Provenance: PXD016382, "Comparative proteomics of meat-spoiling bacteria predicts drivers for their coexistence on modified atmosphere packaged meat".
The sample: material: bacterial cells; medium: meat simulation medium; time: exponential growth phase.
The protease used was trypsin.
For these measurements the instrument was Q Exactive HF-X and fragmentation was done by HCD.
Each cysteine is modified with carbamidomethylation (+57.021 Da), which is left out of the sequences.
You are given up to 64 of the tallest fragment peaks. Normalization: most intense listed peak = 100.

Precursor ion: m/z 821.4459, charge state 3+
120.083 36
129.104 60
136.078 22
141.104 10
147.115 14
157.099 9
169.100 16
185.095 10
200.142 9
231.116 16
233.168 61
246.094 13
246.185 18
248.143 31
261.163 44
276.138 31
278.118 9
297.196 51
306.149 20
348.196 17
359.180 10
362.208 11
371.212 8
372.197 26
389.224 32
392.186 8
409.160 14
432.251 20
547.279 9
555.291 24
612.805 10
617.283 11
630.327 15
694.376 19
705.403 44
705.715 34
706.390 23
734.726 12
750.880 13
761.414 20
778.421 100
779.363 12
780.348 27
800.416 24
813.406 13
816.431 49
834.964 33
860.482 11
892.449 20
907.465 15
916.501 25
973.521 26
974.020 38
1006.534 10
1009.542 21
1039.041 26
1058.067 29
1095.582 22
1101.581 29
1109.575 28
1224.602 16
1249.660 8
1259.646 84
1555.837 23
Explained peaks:
| m/z | ion |
|---|---|
| 233.168 | a2 |
| 129.104 | y1-H2O |
| 261.163 | b2 |
| 705.403 | y6 |
| 974.020 | y18²⁺ |
| 120.083 | F immonium |
| 705.715 | y20³⁺ |
| 1058.067 | y20²⁺ |
| 1101.581 | y21²⁺ |
| 916.501 | y17²⁺ |
| 1009.542 | y19²⁺ |
| 348.196 | b3 |
| 907.465 | y8 |
| 147.115 | y1 |
| 734.726 | y21³⁺ |
| 362.208 | y3 |
| 1006.534 | y9 |
| 1249.660 | y11 |
First choice: LFSPAN(deam)GEVIAIDKVSDPVFSQK, probability 0.95
Modified residues: deamidation on N6
Calculated mass: 2461.2741 Da
Precursor error: +17.0 ppm
Cleavages seen: 11 of 22
Residues the ladder does not order: L1-F2, G7-I12, D13-K14, S16-D17, P18-F20, S21-Q22